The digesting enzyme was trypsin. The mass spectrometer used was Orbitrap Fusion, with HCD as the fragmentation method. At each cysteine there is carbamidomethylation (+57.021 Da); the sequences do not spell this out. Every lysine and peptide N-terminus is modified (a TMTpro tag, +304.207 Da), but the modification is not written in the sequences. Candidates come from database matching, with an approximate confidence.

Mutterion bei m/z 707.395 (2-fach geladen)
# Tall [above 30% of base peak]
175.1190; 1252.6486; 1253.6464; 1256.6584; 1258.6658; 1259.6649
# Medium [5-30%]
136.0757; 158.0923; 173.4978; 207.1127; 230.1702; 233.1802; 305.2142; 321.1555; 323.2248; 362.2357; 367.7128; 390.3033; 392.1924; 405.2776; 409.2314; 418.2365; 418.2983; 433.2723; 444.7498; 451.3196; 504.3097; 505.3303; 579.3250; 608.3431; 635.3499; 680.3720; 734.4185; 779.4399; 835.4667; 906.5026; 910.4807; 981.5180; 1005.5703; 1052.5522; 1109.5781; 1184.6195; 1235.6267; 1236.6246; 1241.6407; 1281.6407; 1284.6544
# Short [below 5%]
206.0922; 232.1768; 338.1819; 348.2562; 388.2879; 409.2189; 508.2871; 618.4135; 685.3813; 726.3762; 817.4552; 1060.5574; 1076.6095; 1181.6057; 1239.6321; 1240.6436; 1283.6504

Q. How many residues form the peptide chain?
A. Residues: 11.

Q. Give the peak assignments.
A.
y1	175.1190
y2	338.1819
y3	409.2189
y4	508.2871
y5	579.3250
y6	680.3720
y7	779.4399
y8	910.4807
y9	981.5180
y10	1052.5522
b1	362.2357
b2	433.2723
b3	504.3097
b4	635.3499
b5	734.4185
b6	835.4667
b7	906.5026
b8	1005.5703
b9	1076.6095
y1-NH3	158.0923
y2-NH3	321.1555
y3-NH3	392.1924
b6-H2O	817.4552
a2	405.2776
immonium Y	136.0757
tag ion	305.2142

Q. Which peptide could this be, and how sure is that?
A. GAAMVTAVAYR
P(correct): 99%
Runners-up: none

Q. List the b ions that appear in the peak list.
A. b1, b2, b3, b4, b5, b6, b7, b8 and b9.

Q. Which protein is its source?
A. Hexokinase-2 (Hk2, P27881), residues 452 to 462 (other genes whose proteins hold it: 1).